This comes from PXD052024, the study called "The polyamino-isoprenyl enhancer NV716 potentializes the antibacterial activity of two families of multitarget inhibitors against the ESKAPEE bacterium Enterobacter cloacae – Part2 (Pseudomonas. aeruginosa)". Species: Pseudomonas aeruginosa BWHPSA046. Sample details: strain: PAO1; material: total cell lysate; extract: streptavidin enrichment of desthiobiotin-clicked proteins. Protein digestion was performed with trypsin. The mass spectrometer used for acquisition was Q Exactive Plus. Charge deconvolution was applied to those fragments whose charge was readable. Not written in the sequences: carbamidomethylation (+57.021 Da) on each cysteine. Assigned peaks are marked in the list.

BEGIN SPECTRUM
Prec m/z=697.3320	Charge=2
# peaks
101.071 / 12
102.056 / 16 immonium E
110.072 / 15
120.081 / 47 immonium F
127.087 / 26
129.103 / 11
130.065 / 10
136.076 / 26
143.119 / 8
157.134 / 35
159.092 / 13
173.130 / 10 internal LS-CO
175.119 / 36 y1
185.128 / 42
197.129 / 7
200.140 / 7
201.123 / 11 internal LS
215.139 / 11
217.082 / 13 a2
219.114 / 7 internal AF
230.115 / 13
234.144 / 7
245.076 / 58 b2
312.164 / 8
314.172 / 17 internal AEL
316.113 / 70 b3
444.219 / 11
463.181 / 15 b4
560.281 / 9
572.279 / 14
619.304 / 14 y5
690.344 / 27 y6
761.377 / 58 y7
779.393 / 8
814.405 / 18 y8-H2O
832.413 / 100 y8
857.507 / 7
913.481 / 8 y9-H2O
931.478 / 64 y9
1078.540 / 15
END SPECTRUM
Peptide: DEAFVAAAELSDR (99%)
Bonds covered: 8 of 12